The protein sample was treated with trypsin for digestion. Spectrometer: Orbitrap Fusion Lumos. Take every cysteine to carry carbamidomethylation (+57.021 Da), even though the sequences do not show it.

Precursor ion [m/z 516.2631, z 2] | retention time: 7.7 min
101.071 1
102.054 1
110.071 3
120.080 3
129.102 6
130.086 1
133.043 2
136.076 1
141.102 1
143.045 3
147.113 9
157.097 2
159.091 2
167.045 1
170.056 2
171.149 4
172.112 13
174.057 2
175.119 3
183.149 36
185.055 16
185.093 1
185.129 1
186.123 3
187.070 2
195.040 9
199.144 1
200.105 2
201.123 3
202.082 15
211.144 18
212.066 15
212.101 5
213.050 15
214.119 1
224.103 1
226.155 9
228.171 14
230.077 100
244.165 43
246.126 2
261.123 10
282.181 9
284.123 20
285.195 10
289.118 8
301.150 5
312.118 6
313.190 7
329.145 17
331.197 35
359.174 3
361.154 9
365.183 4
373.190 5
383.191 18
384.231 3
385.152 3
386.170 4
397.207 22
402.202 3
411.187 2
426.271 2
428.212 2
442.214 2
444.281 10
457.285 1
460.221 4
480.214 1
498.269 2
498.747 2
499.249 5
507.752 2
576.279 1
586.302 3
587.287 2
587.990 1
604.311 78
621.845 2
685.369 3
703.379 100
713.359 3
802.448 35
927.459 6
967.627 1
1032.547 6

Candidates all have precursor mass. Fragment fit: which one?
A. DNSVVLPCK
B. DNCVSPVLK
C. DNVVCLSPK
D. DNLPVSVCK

DNVVCLSPK, listed as C.

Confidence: very high
Peak identities: 129.10 y1-H2O; 130.09 y1-NH3; 133.04 imm. C(cam); 147.11 y1; 157.10 int(SP-CO); 171.15 int(VV-CO); 185.09 int(SP); 186.12 int(NV-CO); 199.14 int(VV); 201.12 int(LS); 202.08 a2; 212.07 b2-H2O; 213.05 b2-NH3; 214.12 int(NV); 226.16 y2-H2O; 230.08 b2; 244.17 y2; 301.15 a3; 312.12 b3-NH3; 313.19 y3-H2O; 329.15 b3; 331.20 y3; 359.17 int(VVC); 361.15 int(CLS); 373.19 int(VCL); 411.19 b4-NH3; 426.27 y4-H2O; 428.21 b4; 444.28 y4; 460.22 int(VCLS); 507.75 prec-NH3++; 586.30 y5-H2O; 587.29 y5-NH3; 604.31 y5; 685.37 y6-H2O; 703.38 y6; 802.45 y7